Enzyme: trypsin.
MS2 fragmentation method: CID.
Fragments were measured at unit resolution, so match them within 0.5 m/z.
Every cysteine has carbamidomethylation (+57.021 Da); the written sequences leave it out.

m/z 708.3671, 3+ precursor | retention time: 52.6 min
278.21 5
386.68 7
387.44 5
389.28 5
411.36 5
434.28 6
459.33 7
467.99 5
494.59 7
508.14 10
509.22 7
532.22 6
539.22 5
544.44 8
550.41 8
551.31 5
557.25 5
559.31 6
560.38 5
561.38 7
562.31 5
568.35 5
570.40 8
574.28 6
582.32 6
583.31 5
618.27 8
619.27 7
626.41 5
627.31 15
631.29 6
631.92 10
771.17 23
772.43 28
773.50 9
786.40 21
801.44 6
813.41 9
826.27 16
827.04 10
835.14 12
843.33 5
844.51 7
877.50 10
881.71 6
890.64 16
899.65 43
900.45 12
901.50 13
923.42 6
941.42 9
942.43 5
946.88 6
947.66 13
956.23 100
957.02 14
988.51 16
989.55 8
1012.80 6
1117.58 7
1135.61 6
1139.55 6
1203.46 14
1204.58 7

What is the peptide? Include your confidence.
VLIEQHNTAESESPEAIKK (prob. 99%)

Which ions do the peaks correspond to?
956.23  y17²⁺
899.65  y16²⁺
772.43  y7
771.17  y14²⁺
890.64  y16-H2O²⁺
988.51  y9
901.50  y8
835.14  y15²⁺
773.50  y7 iso1
550.41  y10-H2O²⁺
570.40  y5-H2O
989.55  y9 iso1
459.33  y4
1135.61  b10
1012.80  y18²⁺
568.35  b10²⁺

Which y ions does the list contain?
y4, y7, y8, y9, y14, y15, y16, y17 and y18.

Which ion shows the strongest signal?
The annotation at m/z 956.23 is y17²⁺, which stands for the last 17 residues (IEQHNTAESESPEAIKK), charge 2+.